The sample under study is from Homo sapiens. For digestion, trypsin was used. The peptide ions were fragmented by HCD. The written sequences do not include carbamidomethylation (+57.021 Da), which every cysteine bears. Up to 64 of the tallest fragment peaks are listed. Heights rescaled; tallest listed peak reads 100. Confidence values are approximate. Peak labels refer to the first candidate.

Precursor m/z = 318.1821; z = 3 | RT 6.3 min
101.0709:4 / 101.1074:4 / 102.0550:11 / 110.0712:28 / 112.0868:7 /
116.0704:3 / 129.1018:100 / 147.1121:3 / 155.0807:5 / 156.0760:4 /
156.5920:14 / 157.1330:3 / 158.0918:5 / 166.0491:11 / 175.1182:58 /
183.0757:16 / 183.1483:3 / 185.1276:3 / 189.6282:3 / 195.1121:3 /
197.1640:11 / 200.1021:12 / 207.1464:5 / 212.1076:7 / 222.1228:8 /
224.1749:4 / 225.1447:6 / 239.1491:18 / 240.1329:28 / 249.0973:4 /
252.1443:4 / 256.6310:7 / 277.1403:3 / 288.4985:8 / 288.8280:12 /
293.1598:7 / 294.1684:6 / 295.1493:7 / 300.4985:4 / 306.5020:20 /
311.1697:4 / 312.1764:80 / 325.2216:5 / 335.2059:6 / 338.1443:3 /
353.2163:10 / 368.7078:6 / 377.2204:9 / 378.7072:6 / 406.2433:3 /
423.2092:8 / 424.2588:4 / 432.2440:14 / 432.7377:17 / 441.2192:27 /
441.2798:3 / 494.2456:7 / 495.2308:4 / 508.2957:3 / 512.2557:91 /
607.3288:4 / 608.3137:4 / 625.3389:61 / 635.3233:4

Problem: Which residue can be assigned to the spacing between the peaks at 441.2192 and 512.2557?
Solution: Observed 71.0365, residue mass 71.0371, matched to alanine (A).

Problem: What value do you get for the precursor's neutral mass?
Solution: 951.524 Da, from (m/z − 1.00728) × 3.

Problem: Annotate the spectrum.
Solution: 175.1182 y(1)+ +R | 312.1764 y(2)+ +H | 156.5920 y(2)++ | 441.2192 y(3)+ +E | 512.2557 y(4)+ +A | 256.6310 y(4)++ | 625.3389 y(5)+ +I | 377.2204 y(6)++ +K | 200.1021 b(2)+ +AQ | 441.2798 b(4)+ +KI | 158.0918 y(1)-NH3+ | 294.1684 y(2)-H2O+ | 295.1493 y(2)-NH3+ | 423.2092 y(3)-H2O+ | 212.1076 y(3)-H2O++ | 494.2456 y(4)-H2O+ | 495.2308 y(4)-NH3+ | 607.3288 y(5)-H2O+ | 608.3137 y(5)-NH3+ | 368.7078 y(6)-NH3++ | 432.2440 y(7)-H2O++ | 432.7377 y(7)-NH3++ | 183.0757 b(2)-NH3+ | 311.1697 b(3)-NH3+ | 157.1330 int IA-CO | 185.1276 int IA | 338.1443 int AEH | 101.0709 imm Q | 101.1074 imm K | 102.0550 imm E | 110.0712 imm H | 112.0868 imm R-NH3

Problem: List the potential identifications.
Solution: AQKIAEHR (99%)